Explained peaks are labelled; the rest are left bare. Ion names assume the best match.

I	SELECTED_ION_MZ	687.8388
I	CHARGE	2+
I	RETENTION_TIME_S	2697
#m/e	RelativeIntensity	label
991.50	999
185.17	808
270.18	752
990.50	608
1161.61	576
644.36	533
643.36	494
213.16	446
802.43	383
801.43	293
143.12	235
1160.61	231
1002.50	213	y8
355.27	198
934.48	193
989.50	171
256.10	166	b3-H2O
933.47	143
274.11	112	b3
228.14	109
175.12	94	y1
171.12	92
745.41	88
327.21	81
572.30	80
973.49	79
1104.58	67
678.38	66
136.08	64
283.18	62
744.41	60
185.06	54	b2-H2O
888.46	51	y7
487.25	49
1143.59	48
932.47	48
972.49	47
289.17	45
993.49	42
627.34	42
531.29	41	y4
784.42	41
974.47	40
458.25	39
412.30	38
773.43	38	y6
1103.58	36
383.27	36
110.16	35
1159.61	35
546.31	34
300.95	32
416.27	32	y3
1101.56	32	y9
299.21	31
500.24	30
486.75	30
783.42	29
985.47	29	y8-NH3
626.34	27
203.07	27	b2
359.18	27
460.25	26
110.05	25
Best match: DSAVNDEIDQLR (high)
PTMs: none
Formula: C55H91N17O24
Precursor error: +15.1 ppm
Intensity explained: 9%
Backbone bonds with an ion: 8 of 11
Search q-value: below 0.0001
Precursor neutral mass: 1373.663 Da
Stretches of unproven order: D1-S2, E7-I8, Q10-L11
Likely also present: VIGIGMGTPGTVNR, charge 2, m/z 686.38; its peaks: b2 at 213.16, b3 at 270.18, y2 at 289.17, b4 at 383.27, y5 at 546.31, y6 at 643.36, y7 at 744.41, y8 at 801.43, y9 at 932.47, y10 at 989.50, y12 at 1159.61

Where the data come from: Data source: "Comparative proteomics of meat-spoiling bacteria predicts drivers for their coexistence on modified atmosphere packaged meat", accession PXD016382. Digest: trypsin. Precursors were fragmented using HCD; instrument: Q Exactive HF-X.